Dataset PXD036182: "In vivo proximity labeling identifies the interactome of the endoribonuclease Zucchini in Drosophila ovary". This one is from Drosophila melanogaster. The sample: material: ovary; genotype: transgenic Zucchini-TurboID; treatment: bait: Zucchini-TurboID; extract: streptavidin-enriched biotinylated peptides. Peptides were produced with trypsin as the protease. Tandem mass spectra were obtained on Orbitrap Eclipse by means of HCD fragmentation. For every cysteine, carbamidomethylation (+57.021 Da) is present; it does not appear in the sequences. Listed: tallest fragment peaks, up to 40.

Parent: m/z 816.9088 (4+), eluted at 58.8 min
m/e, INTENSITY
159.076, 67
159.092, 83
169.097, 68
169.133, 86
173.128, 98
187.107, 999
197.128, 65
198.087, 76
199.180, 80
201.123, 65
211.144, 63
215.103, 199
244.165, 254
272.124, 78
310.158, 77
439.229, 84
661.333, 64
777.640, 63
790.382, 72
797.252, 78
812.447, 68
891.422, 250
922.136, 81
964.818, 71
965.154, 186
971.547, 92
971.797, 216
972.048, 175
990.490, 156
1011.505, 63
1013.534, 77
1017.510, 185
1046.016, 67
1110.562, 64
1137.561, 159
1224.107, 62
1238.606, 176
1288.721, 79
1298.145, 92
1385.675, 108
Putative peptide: DVGTGAGLFEVKKIGDEYFTFVTECKEPK
Confidence: very strong
PTMs: only the fixed ones
Chemical formula: C148H226N34O47S
Bond coverage: 14 of 28
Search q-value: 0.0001
Protein: T-complex protein 1 subunit gamma (CCT3, P48605)
Residues: 344-372
Species: Drosophila melanogaster
Stretches of unproven order: D1-V2, T4-A6, G7-F9, E10-K12, K13-Y18, C25-K26, P28-K29
Interpreted peaks:
internal GT: 159.076
internal VT-CO: 173.128
y3²⁺: 187.107
internal VT: 201.123
b2: 215.103
y2: 244.165
b3: 272.124
y5: 661.333
y6: 790.382
y7: 891.422
y23³⁺: 922.136
y8: 990.490
y27³⁺: 1017.510
y17²⁺: 1046.016
y9: 1137.561
y20²⁺: 1224.107
y10: 1238.606
y11: 1385.675